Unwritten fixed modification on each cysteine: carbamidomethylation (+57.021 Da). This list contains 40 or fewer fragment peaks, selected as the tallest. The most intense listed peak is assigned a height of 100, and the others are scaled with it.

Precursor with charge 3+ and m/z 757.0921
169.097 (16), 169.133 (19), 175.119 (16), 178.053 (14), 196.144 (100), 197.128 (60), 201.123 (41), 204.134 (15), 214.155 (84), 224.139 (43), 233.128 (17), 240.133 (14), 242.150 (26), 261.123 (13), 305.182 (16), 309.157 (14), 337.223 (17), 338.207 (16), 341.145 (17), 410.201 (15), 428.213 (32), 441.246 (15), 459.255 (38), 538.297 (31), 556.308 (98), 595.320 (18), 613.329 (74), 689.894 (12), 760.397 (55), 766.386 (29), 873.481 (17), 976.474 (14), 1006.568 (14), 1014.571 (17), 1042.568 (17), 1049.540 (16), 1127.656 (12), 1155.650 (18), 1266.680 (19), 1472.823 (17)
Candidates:
1) QILSGISRPAPYLIFGPPGTGK (fairly high)
Molecular formula: C106H169N27O28
Interpreted peaks: 204.13 = y2+, 305.18 = y3+, 459.26 = y5+, 556.31 = y6+, 613.33 = y7+, 760.40 = y8+, 873.48 = y9+, 1014.57 = y20++, 242.15 = b2+, 441.25 = y5-H2O+, 538.30 = y6-H2O+, 595.32 = y7-H2O+, 224.14 = b2-H2O+, 337.22 = b3-H2O+, 338.21 = b3-NH3+, 1006.57 = b10-NH3+, 1266.68 = b12-NH3+, 689.89 = b13-H2O++, 214.16 = a2+, 169.10 = int PA, 201.12 = int LS, 233.13 = int PY-CO, 261.12 = int PY, 309.16 = int GPPG, 410.20 = int PPGTG

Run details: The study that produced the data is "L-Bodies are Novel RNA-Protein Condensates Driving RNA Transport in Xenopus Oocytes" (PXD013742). The sample is from Xenopus laevis. Experimental condition: material: oocyte lysate, cross-linked, size-exclusion void-volume fractions; time: stage II oocyte. Digestion enzyme: trypsin. The mass spectrometer used for acquisition was Q Exactive.